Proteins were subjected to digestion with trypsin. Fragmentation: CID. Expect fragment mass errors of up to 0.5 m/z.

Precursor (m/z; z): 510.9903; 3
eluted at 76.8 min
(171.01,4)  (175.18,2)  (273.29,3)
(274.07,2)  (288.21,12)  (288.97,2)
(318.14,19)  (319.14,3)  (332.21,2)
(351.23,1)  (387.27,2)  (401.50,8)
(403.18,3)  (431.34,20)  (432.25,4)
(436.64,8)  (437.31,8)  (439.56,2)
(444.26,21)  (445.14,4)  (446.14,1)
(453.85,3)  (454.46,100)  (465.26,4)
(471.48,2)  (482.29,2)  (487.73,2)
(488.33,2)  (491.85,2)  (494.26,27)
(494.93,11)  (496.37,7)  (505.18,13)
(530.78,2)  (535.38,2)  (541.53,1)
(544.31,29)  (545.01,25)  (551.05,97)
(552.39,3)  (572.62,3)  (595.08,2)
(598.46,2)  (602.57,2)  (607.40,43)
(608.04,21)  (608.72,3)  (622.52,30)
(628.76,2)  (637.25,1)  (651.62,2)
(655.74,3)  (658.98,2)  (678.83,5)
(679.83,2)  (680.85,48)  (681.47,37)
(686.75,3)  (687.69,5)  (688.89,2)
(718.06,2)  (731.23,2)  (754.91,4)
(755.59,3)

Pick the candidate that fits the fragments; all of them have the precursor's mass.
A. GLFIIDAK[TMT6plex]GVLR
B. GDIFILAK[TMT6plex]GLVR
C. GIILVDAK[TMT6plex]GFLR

It's A: GLFIIDAK[TMT6plex]GVLR.

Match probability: 99%
Annotated peaks: 288.21 -> y2 +LR, 444.26 -> y4 +GV, 401.50 -> y5++ +K[TMT6plex], 436.64 -> y6++ +A, 494.26 -> y7++ +D, 551.05 -> y8++ +I, 607.40 -> y9++ +I, 680.85 -> y10++ +F, 454.46 -> y10+++, 171.01 -> b2 +GL, 318.14 -> b3 +F, 431.34 -> b4 +I, 622.52 -> b10++, 678.83 -> b11++ +L, 544.31 -> b5 or b8++, 505.18 -> parent-H2O+++, 432.25 -> b4 M+1, 445.14 -> y4 M+1